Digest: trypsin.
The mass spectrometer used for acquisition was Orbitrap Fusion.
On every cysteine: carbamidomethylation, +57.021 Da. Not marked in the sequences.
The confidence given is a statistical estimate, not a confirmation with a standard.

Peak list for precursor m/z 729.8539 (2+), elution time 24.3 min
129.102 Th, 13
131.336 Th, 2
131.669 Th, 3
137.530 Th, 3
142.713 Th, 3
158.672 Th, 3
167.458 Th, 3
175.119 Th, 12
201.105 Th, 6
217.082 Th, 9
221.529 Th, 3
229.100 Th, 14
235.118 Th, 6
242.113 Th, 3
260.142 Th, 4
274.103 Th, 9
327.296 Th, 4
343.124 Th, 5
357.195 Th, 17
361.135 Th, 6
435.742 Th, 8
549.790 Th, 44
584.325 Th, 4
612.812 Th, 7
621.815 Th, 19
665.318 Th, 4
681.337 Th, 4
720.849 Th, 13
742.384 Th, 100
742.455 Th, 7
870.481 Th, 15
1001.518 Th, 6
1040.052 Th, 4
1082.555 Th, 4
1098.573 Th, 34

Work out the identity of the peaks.
y_1	175.119
y_6	742.384
y_7	870.481
y_7(2+)	435.742
y_8	1001.518
y_9	1098.573
y_9(2+)	549.790
y_11(2+)	621.815
b_2	217.082
b_3	274.103
b_4	361.135
y_11-H2O(2+)	612.812
b_4-H2O	343.124
p-H2O(2+)	720.849
internal PM-CO	201.105
internal PM	229.100
internal GSP	242.113
internal MK	260.142
internal PMK	357.195

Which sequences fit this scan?
TDGSPMKPNQVER
Match confidence: 0.99

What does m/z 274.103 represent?
Peak at m/z 274.103, assigned b_3: the first 3 residues (TDG), charge 1+.